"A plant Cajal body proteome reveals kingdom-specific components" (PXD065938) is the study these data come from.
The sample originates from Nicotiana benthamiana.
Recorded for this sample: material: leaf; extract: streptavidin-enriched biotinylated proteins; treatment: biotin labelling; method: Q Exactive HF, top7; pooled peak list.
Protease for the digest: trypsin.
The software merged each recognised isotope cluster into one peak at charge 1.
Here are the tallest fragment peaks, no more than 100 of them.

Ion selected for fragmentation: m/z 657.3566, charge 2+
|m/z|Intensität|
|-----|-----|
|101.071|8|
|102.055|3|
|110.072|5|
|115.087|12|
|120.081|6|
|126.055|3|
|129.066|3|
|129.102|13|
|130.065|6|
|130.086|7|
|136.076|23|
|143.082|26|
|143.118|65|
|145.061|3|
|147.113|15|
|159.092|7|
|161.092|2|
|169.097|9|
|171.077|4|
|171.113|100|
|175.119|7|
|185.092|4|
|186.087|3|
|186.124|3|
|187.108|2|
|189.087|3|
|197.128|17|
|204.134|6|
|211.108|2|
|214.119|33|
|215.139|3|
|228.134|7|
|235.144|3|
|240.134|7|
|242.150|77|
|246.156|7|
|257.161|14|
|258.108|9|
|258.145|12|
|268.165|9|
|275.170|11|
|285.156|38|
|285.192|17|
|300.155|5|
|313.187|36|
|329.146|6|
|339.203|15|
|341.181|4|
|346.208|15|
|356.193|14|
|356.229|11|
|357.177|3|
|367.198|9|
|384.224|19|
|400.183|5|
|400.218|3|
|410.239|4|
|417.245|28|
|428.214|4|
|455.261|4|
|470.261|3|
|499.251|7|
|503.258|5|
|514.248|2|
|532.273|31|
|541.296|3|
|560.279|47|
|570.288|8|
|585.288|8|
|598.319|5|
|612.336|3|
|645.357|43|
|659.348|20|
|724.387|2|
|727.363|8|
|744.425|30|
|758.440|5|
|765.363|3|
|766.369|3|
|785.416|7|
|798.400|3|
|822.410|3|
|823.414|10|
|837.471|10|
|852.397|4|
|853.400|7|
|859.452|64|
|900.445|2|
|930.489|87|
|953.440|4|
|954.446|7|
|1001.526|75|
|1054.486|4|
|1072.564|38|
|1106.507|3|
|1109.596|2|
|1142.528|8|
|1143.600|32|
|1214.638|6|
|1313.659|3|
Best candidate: VAAAAADVLDAAQK, probability 0.99
Mods: none
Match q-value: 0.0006
Protein match: Skin secretory protein xP2 (LOC104231816, A0A1U7X8B6)
Position in protein: 59-72
Neutral mass: 1312.699 Da
Order not shown by the fragments: none
Interpreted peaks:
171.113	b2
930.489	y9
242.150	b3
1001.526	y10
143.118	a2
859.452	y8
645.357	y6
1072.564	y11
285.156	int AAAA
313.187	b4
214.119	int AAA
1143.600	y12
532.273	y5
744.425	y7
417.245	y4
143.082	int AA
384.224	b5
285.192	a4
346.208	y3
147.113	y1
257.161	y2-H2O
129.102	y1-H2O
258.145	y2-NH3
115.087	int AA-CO
275.170	y2
356.229	a5
258.108	int AAD
570.288	b7
101.071	immonium Q
130.086	y1-NH3
1214.638	y13
329.146	int AAAD
300.155	int LDA
455.261	b6
357.177	int AADV
400.218	y4-NH3